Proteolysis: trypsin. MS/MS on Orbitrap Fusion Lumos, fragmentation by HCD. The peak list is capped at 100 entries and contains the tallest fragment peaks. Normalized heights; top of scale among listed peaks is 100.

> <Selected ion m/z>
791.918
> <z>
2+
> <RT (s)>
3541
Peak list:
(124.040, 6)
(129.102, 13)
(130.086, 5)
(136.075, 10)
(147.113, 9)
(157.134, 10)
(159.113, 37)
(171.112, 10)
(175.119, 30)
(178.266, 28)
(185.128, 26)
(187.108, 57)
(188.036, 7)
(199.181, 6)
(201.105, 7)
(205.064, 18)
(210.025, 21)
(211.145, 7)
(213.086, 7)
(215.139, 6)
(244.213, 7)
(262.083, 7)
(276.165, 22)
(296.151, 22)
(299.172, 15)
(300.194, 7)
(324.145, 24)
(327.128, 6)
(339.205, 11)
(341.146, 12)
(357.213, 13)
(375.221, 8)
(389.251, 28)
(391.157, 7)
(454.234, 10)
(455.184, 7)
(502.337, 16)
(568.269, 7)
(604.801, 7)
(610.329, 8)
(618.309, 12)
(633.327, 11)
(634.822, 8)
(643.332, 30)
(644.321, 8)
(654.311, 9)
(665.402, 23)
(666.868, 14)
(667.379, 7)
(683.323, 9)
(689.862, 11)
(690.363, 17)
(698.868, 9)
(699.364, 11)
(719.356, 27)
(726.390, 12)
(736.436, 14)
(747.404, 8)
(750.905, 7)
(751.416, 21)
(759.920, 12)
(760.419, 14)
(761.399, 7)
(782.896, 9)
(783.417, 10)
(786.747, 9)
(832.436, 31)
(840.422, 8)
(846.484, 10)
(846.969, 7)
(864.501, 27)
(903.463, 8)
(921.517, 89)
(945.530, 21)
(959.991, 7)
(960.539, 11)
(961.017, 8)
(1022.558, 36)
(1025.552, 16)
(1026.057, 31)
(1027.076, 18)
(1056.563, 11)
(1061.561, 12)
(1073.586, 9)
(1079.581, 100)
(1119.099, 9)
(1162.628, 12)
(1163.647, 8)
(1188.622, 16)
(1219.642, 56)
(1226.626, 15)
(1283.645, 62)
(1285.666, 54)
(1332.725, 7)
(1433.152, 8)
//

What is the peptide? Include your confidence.
SVIGM[Oxidation]GTGAGAYILTR - almost certain, 99%

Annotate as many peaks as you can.
1079.58 y11, 921.52 y9, 1283.65 y13, 187.11 b2, 1219.64 y13-CH4SO, 159.11 a2, 1022.56 y10, 175.12 y1, 389.25 y3, 864.50 y8, 665.40 y5, 276.17 y2, 205.06 GM[Oxidation] internal, 690.36 y14-NH3++, 502.34 y4, 1226.63 y12, 736.44 y6, 760.42 p-CH4SO++ isotope, 666.87 y14-CH4SO++, 357.21 b4, 759.92 p-CH4SO++, 1162.63 y12-CH4SO, 699.36 y14++ isotope, 689.86 y14-H2O++, 633.33 y13-H2O++, 339.21 b4-H2O, 136.08 imm Y, 846.48 y8-H2O, 171.11 IG internal, 698.87 y14++, 1332.73 y14-CH4SO, 300.19 b3, 215.14 LT internal
Probably mixed in: IANPDQLLTQDVEK [z=2] - 147.11 y1, 185.13 b2, 299.17 b3, 618.31 y5, 719.36 y6, 945.53 y8, 1073.59 y9, 1285.67 y11